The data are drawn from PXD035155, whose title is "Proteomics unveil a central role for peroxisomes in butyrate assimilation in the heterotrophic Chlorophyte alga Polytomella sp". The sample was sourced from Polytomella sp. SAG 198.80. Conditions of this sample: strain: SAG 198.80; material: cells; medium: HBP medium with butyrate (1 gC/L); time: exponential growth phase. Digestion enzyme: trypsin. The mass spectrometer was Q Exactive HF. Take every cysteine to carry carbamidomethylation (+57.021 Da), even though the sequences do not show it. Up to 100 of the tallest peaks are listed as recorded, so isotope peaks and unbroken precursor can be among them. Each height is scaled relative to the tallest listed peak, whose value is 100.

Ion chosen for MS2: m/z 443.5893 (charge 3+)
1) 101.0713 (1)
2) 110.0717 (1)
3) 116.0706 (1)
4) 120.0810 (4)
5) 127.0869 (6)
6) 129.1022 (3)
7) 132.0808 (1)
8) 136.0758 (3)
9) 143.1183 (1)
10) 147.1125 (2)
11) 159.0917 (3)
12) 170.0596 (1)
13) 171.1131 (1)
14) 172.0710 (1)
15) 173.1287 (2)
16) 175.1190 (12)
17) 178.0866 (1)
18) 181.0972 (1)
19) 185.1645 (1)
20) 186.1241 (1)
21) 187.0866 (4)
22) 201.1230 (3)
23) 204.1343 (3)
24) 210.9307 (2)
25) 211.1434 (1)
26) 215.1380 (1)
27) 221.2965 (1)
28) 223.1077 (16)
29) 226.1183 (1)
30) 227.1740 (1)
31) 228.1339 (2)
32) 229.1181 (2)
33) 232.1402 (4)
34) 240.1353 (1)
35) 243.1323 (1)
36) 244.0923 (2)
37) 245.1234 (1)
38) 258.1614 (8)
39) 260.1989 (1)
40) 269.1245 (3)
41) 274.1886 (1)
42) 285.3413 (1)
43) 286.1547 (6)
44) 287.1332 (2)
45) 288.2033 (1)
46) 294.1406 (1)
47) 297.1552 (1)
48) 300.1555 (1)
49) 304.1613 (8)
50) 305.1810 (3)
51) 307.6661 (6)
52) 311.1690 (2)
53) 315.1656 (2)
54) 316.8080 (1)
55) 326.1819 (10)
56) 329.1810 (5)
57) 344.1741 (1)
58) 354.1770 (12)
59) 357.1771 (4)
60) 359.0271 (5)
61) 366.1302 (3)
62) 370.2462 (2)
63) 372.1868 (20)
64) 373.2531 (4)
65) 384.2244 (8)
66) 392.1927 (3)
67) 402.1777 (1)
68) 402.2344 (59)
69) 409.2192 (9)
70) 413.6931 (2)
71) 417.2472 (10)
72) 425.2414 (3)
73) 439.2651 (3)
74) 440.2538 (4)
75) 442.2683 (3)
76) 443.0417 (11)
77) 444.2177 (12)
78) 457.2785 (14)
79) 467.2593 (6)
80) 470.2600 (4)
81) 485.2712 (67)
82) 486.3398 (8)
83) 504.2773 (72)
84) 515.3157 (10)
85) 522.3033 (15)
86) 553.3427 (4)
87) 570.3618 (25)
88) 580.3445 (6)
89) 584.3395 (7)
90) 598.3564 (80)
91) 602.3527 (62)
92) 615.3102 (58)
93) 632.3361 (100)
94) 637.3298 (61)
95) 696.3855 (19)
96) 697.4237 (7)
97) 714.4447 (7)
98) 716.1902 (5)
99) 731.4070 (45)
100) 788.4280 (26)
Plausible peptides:
- KGADILVQSLER (99%)
Formula: C57H101N17O19; Monoisotopic mass: 1327.7460 Da; Explained intensity: 56%; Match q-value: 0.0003; Protein match: Acetolactate synthase (PPAR00522_LOCUS22260, A0A7S0YXN6); Location: 88-99; Neutral mass: 1327.746 Da; Order not fixed by the main ion series: K1-G2, A3-D4
What each peak is:
- y1, 175.1190
- y2, 304.1613
- y3, 417.2472
- y4, 504.2773
- y5, 632.3361
- y6, 731.4070
- b2, 186.1241
- b4, 372.1868
- b5, 485.2712
- b6, 598.3564
- b7, 697.4237
- y2-NH3, 287.1332
- y5-NH3, 615.3102
- y5-H2O^2, 307.6661
- b3-NH3, 240.1353
- b3-H2O^2, 120.0810
- b4-H2O, 354.1770
- b4-NH3^2, 178.0866
- b5-H2O, 467.2593
- b6-H2O, 580.3445
- a5, 457.2785
- a6, 570.3618
- internal-SL-CO, 173.1287
- internal-SL, 201.1230
- internal-LE-CO, 215.1380
- internal-IL, 227.1740
- internal-VQ, 228.1339
- internal-DI, 229.1181
- internal-LE, 243.1323
- internal-GAD, 244.0923
- internal-VQS-H2O, 297.1552
- internal-ADI, 300.1555
- internal-QSL-H2O, 311.1690
- internal-VQS, 315.1656
- internal-QSL, 329.1810
- internal-GADI, 357.1771
- imm Q, 101.0713
Probable second peptide in the scan: VWSLPTGK, 2+, precursor 444.25. Ions: y1 147.1125, y2 204.1343, b2 286.1547, y3 305.1810, y4 402.2344, y5 515.3157, y6 602.3527, y7 788.4280